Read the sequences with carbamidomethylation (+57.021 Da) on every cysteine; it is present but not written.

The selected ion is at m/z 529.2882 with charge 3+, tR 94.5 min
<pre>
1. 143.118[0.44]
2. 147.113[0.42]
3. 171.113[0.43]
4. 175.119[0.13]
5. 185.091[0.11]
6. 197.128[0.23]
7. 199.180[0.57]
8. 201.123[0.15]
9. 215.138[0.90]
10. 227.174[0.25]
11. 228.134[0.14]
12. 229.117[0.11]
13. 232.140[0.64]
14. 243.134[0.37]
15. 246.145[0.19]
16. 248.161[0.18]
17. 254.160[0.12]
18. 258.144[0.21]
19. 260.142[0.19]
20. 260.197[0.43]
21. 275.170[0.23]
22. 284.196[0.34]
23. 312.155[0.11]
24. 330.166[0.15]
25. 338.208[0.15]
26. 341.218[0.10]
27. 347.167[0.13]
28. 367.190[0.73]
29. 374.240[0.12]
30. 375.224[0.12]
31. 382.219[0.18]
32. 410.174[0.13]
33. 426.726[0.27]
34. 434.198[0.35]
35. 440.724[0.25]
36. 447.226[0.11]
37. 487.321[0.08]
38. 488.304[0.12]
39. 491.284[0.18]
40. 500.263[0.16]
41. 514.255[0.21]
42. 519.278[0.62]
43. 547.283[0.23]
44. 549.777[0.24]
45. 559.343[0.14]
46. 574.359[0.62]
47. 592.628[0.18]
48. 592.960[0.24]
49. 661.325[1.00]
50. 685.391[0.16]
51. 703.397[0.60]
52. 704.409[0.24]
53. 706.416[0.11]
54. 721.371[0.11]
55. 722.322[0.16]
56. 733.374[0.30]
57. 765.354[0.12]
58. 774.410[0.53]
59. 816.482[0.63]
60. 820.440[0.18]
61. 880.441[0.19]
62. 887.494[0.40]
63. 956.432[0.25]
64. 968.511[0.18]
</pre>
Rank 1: RPQHVDFFALDLK (prob. 99%)
Modifications: none | Monoisotopic mass: 1584.8413 Da | Precursor mass error: +1.0 ppm | Backbone bonds with an ion: 11 of 12 | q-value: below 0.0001 | Source protein: Large ribosomal subunit protein bL25 (rplY, Q6MJR4) | Position in protein: 88-100 | Species: Bdellovibrio bacteriovorus | Measured neutral mass: 1584.843 Da | Order not fixed by the main ion series: R1-P2
Explained peaks:
147.113: y1
260.197: y2
375.224: y3
488.304: y4
559.343: y5
706.416: y6
968.511: y8
254.160: b2
382.219: b3
519.278: b4
260.142: b4^2+
733.374: b6
367.190: b6^2+
880.441: b7
440.724: b7^2+
514.255: b8^2+
549.777: b9^2+
491.284: a4
447.226: int(FALD)
Probably co-isolated: EILESLVQK [z=2] - b2 243.134, y2 275.170, y3 374.240, y4 487.321, y5 574.359, y6 703.397, y7 816.482

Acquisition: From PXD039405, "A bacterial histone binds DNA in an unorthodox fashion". Recorded for this sample: organism: Bdellovibrio bacteriovorus; material: cells; extract: whole cell extract; method: Q Exactive, HCD, 120 min gradient. Proteolysis: trypsin. Fragmentation | HCD.